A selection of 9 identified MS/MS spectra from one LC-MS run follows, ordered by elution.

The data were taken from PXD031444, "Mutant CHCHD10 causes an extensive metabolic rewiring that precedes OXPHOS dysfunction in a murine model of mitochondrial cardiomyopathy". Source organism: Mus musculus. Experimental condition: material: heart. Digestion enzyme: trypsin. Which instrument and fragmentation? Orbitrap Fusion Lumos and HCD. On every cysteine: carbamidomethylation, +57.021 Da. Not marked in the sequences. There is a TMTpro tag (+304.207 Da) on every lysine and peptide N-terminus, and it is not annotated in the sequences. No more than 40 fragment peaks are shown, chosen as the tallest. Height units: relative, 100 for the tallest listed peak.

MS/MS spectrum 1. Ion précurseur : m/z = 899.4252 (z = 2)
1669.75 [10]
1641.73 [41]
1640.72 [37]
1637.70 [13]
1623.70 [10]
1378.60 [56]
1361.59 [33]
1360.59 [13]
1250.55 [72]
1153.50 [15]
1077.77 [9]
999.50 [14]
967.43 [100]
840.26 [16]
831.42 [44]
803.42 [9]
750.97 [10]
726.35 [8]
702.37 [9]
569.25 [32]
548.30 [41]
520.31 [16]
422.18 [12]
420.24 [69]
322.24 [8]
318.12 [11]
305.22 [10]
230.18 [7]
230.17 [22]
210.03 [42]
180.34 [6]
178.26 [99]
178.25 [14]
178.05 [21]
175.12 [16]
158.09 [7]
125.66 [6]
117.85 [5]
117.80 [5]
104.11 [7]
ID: DQPGEPATEFSCR
ID confidence: confident
Molecular formula: C69[13C]7H117N19[15N]2O27S
Ion assignments: y_1-NH3 (158.09), y_1 (175.12), whole tag (305.22), y_2-NH3 (318.12), b_1 (420.24), y_3 (422.18), a_2 (520.31), b_2 (548.30), y_4 (569.25), b_4 (702.37), a_5 (803.42), b_5 (831.42), y_8 (967.43), b_7 (999.50), y_10 (1153.50), y_11 (1250.55), y_12-H2O (1360.59), y_12-NH3 (1361.59), y_12 (1378.60)

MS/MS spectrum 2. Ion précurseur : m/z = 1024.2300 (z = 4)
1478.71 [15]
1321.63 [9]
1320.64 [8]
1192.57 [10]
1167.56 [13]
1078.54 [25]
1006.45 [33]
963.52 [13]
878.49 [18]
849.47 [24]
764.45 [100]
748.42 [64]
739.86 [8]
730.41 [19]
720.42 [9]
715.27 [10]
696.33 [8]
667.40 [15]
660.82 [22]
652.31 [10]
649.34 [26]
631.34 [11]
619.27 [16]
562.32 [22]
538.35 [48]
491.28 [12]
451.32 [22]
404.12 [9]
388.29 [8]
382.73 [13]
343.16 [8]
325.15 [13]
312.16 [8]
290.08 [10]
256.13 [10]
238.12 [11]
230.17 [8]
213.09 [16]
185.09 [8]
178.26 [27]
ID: GEASVTNDNQSESSVSTPSASFEPDVCENPESK
ID confidence: confident
Molecular formula: C156[13C]14H267N41[15N]4O69S
Ion assignments: int(PS) (185.09), int(PD) (213.09), int(PSA-H2O) (238.12), int(PSA) (256.13), int(CE) (290.08), int(PDV) (312.16), int(PSAS) (343.16), y_4++ (382.73), int(CEN) (404.12), y_1 (451.32), b_2 (491.28), y_2 (538.35), b_3 (562.32), int(PSASFE) (619.27), b_4-H2O (631.34), b_4 (649.34), y_3 (667.40), int(PDVCEN) (715.27), a_5 (720.42), b_5-H2O (730.41), y_10++ (739.86), b_5 (748.42), y_4 (764.45), b_6 (849.47), y_5 (878.49), b_7 (963.52), b_8 (1078.54), y_7 (1167.56), b_9 (1192.57), b_10 (1320.64), b_10 M+1 (1321.63), y_10 (1478.71)

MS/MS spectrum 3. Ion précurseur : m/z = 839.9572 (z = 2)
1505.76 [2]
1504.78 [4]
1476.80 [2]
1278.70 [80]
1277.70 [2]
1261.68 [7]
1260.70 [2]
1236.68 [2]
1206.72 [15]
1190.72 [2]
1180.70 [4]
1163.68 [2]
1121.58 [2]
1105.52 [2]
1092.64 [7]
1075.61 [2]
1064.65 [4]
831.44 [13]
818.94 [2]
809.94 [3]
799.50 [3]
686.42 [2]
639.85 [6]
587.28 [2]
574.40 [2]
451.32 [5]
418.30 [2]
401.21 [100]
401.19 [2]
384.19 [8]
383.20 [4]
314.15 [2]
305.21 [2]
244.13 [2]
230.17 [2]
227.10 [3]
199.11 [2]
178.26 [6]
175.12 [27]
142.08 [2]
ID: LRELFEADPER
ID confidence: confident
Molecular formula: C68[13C]7H120N18[15N]2O23
Ion assignments: y_1 (175.12), int(PE-CO) (199.11), int(PE) (227.10), whole tag (305.21), y_3-H2O (383.20), y_3-NH3 (384.19), y_3 (401.21), b_1 (418.30), b_2 (574.40), y_5 (587.28), b_8++ (639.85), b_3-NH3 (686.42), b_4-NH3 (799.50), precursor-NH3++ (831.44), a_6 (1064.65), b_6-NH3 (1075.61), b_6 (1092.64), y_9 (1105.52), b_7 (1163.68), b_8-H2O (1260.70), b_8-NH3 (1261.68), b_8 (1278.70)

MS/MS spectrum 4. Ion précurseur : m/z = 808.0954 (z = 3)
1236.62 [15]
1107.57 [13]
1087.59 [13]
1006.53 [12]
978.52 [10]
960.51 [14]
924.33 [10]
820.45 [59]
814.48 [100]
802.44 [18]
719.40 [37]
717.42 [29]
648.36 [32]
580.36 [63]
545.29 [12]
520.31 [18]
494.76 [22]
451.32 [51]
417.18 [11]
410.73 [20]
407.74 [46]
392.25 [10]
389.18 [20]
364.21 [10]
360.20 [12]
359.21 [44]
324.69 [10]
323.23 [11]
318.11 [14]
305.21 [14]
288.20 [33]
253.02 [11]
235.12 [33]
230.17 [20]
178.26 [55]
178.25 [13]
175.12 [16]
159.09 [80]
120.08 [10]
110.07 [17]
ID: SGAQATWTEVSWPHEK
ID confidence: confident
Molecular formula: C97[13C]14H166N24[15N]4O32
Ion assignments: Imm-H (110.07), Imm-W (159.09), int(PH) (235.12), whole tag (305.21), y_3++ (359.21), int(TWT) (389.18), b_1 (392.25), y_4++ (407.74), int(WTE) (417.18), y_1 (451.32), b_3 (520.31), y_2 (580.36), b_4 (648.36), y_3 (717.42), b_5 (719.40), b_6-H2O (802.44), y_4 (814.48), b_6 (820.45), b_7 (1006.53), y_6 (1087.59), b_8 (1107.57), b_9 (1236.62)

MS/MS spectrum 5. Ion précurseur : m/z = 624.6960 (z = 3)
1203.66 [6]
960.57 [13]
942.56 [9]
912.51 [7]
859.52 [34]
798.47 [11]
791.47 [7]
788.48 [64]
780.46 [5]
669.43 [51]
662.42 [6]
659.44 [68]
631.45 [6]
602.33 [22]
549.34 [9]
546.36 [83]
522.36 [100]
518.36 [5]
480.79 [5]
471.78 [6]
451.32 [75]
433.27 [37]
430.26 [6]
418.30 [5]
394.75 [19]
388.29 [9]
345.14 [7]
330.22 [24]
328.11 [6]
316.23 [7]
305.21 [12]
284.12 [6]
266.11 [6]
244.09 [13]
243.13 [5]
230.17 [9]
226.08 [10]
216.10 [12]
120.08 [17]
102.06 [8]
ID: QLIEATNEFAK
ID confidence: confident
Molecular formula: C72[13C]14H140N16[15N]4O25
Ion assignments: Imm-E (102.06), Imm-F (120.08), int(TN) (216.10), int(NE-H2O) (226.08), int(IE) (243.13), int(NE) (244.09), whole tag (305.21), int(TNE) (345.14), b_1 (433.27), y_1 (451.32), a_2 (518.36), y_2 (522.36), b_2 (546.36), a_3 (631.45), b_3 (659.44), y_3 (669.43), y_4-H2O (780.46), b_4 (788.48), y_4 (798.47), b_5 (859.52), y_5 (912.51), b_6-H2O (942.56), b_6 (960.57), b_8 (1203.66)

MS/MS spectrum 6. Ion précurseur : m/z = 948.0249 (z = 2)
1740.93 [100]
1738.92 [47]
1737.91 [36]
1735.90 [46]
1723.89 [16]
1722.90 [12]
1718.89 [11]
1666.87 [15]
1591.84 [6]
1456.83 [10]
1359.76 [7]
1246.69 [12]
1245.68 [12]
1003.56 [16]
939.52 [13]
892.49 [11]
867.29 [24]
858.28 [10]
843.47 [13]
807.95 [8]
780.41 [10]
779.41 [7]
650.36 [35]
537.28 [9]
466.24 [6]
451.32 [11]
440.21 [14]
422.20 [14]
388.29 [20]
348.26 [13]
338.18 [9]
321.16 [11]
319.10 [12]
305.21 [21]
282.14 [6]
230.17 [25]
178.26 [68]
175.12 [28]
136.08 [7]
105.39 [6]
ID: NQTLQNEILGHAPR
ID confidence: probable
Molecular formula: C75[13C]7H136N24[15N]2O25
Ion assignments: y_1 (175.12), whole tag (305.21), y_5 (537.28), y_6 (650.36), y_8 (892.49), precursor-NH3++ (939.52), b_6 (1003.56), b_8 (1245.68), b_8 M+1 (1246.69)

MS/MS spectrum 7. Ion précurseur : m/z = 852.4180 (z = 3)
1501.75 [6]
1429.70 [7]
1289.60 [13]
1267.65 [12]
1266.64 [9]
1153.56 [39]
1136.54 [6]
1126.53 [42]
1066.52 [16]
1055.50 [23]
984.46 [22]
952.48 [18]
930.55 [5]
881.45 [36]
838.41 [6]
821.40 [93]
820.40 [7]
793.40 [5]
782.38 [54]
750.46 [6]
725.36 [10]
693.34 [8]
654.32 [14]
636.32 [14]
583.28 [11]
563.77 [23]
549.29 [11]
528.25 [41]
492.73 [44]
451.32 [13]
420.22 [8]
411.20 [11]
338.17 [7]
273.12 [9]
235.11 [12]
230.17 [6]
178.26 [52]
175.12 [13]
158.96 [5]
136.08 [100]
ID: EDSGQYAAYISNAVGAAYSSAR
ID confidence: confident
Molecular formula: C104[13C]7H168N28[15N]2O39
Ion assignments: Imm-Y (136.08), y_1 (175.12), int(YA) (235.11), int(SGQ) (273.12), y_4 (420.22), b_2 (549.29), y_5 (583.28), b_3 (636.32), y_6 (654.32), b_4 (693.34), y_7 (725.36), y_8 (782.38), a_5 (793.40), b_5 (821.40), y_9 (881.45), y_10 (952.48), b_6 (984.46), b_7 (1055.50), y_11 (1066.52), b_8 (1126.53), y_12-NH3 (1136.54), y_12 (1153.56), y_13 (1266.64), y_13 M+1 (1267.65), b_9 (1289.60), y_14 (1429.70)

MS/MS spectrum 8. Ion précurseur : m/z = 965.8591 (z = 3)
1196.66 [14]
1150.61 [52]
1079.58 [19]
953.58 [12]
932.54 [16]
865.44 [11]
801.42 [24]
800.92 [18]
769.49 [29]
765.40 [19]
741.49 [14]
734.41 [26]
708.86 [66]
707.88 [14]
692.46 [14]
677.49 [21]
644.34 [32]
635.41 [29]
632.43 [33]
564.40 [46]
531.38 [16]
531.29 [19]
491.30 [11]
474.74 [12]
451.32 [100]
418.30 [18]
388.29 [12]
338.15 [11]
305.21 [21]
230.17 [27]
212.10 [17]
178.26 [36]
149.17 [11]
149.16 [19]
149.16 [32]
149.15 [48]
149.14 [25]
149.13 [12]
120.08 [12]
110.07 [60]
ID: NLSDMTLAHEIAVNENFQLK
ID confidence: confident
Molecular formula: C115[13C]14H209N29[15N]4O39S
Ion assignments: Imm-H (110.07), Imm-F (120.08), whole tag (305.21), int(AHE) (338.15), y_1 (451.32), y_2 (564.40), b_9++ (644.34), y_3 (692.46), b_10++ (708.86), b_4 (734.41), b_11++ (765.40), b_12++ (800.92), b_12++ M+1 (801.42), b_5 (865.44), y_5 (953.58), b_7 (1079.58), b_8 (1150.61), y_7 (1196.66)

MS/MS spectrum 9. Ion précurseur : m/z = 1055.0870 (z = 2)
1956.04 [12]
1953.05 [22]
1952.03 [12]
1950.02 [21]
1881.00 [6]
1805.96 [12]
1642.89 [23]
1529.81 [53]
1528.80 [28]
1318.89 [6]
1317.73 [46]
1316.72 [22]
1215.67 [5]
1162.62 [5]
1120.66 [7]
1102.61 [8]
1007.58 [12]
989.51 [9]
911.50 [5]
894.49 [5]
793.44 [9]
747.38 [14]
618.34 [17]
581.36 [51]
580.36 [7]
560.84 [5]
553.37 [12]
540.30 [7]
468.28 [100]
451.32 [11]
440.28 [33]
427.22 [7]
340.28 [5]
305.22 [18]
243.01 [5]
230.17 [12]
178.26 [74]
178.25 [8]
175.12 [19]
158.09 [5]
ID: YLPDTLLLEECGLLR
ID confidence: confident
Molecular formula: C89[13C]7H158N20[15N]2O28S
Ion assignments: y_1-NH3 (158.09), y_1 (175.12), whole tag (305.22), int(LPDT) (427.22), a_1 (440.28), b_1 (468.28), int(PDTLL) (540.30), a_2 (553.37), b_2 (581.36), y_5 (618.34), y_6 (747.38), b_4 (793.44), b_5 (894.49), y_8 (989.51), b_6 (1007.58), b_7 (1120.66), y_10 (1215.67), y_11 (1316.72), y_13 (1528.80)